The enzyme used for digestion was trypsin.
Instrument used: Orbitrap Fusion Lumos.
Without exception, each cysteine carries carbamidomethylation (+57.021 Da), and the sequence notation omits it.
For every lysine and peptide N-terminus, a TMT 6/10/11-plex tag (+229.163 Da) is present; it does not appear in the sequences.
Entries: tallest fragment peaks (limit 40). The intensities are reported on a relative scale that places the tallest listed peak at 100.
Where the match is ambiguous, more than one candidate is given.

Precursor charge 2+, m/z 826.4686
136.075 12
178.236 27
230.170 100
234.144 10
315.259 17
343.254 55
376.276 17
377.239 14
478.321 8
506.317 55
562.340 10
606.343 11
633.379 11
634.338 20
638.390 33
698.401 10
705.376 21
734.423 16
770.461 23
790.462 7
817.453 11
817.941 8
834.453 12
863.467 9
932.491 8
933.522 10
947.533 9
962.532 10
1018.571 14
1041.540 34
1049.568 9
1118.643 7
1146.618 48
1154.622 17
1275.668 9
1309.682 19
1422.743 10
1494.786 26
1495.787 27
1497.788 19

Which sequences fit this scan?
1. LYPSVEKPSSS	99%

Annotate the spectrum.
734.423 y5, 863.467 y6, 962.532 y7, 1049.568 y8, 1146.618 y9, 1309.682 y10, 343.254 b1, 506.317 b2, 638.390 b7(2+), 315.259 a1, 478.321 a2, 770.461 int. PSVEK, 136.075 imm(Y), 230.170 tag ion

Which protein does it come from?
Mitochondrial fission process protein 1 (MTFP1, A0ABI7YHJ8), residues 170 to 180.

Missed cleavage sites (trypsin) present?
No site was missed.

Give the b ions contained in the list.
b1, b2 and b7.